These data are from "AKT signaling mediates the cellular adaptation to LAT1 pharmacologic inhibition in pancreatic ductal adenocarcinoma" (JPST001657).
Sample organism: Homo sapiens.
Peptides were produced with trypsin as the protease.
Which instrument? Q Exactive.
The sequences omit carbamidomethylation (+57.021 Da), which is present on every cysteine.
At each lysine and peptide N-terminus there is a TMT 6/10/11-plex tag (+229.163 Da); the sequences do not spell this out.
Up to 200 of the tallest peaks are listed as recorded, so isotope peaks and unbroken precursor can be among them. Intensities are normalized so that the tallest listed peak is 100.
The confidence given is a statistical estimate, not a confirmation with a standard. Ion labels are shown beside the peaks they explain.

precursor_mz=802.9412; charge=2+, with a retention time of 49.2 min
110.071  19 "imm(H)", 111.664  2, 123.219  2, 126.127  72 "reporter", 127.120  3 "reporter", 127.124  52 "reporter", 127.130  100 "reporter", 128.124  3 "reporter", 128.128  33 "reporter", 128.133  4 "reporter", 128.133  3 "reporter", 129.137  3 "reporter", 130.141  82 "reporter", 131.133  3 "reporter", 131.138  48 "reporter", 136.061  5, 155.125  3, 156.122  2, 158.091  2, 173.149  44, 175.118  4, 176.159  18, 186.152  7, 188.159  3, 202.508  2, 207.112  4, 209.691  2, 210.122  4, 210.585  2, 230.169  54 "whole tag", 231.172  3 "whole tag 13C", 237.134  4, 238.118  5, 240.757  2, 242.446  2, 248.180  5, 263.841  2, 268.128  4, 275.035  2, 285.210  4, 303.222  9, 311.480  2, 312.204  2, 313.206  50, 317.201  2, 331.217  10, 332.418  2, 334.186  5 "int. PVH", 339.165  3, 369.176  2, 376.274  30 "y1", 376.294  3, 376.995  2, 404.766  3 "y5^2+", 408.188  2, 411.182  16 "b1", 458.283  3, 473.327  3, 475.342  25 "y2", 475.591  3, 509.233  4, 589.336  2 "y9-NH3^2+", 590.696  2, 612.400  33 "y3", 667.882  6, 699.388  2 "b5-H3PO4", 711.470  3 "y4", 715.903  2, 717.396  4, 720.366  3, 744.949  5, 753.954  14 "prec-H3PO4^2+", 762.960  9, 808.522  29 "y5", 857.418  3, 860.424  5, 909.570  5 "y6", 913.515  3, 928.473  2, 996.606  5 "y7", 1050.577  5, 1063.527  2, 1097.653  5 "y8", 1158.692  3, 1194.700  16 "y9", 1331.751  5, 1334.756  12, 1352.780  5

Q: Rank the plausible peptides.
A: T[+79.9663]PTSTPVHVK [0.99]

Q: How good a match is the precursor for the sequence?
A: m/z calculated: 802.9443. Resulting error: -3.9 ppm.

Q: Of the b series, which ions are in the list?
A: b1.